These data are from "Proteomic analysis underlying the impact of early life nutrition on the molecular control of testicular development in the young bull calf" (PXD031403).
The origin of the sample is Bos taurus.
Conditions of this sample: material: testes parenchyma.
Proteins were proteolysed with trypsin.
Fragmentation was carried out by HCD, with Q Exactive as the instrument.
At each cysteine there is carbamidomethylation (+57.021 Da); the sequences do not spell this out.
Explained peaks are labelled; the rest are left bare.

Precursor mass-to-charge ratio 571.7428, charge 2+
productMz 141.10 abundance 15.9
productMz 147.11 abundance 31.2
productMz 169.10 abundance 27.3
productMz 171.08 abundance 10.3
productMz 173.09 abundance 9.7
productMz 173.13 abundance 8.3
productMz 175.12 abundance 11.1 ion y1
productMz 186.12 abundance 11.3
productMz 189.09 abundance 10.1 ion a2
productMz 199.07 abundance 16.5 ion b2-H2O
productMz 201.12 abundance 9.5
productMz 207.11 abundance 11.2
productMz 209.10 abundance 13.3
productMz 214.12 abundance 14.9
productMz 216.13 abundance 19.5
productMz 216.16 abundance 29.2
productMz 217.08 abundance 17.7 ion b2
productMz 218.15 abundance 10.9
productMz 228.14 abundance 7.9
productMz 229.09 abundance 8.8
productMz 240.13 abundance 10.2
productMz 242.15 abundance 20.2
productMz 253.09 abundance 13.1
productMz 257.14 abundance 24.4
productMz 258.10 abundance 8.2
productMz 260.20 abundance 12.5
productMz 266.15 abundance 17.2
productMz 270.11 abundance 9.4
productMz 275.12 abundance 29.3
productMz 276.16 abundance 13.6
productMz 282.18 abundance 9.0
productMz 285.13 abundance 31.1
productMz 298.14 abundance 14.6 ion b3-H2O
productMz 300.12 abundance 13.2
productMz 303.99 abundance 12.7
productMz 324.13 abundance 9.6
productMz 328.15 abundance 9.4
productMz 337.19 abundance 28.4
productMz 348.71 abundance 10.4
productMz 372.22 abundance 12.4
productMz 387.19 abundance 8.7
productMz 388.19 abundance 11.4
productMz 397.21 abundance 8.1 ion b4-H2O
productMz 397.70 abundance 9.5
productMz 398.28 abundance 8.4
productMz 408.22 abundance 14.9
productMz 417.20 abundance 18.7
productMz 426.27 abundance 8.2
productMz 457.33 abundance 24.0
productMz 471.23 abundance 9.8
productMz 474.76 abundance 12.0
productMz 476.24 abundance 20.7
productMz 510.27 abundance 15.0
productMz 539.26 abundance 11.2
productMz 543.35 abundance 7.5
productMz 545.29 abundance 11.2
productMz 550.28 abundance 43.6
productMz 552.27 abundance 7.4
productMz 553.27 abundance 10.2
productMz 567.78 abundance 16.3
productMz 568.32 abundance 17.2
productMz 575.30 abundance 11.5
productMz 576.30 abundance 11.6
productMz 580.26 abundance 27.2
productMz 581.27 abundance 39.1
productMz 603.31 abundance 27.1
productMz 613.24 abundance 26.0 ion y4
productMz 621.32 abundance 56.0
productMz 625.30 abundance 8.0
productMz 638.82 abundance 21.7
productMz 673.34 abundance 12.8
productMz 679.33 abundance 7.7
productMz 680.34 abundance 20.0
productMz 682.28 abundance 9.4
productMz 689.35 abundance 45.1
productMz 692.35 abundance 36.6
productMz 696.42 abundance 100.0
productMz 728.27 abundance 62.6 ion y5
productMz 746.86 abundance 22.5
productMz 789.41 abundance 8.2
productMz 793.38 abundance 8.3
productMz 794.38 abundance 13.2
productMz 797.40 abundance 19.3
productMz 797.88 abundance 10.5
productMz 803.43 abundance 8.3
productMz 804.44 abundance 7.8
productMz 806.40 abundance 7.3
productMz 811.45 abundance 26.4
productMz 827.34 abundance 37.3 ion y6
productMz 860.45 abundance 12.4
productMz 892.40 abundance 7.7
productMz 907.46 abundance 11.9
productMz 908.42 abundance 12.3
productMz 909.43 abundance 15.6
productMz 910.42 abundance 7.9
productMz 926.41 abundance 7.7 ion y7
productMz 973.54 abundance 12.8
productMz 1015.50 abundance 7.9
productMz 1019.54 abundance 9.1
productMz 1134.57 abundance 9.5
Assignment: ESVVDYCN(deam)R, strong, 85%; alternatively other, very weak, 15%
Error: +0.1 ppm | Matched intensity: 12% | Bond coverage: 5 of 8 | From protein: Translocation protein SEC62 (SEC62, F1MUP3) | Residues: 76-84 | Observed mass: 1141.471 Da | Order not shown by the fragments: E1-S2, Y6-N8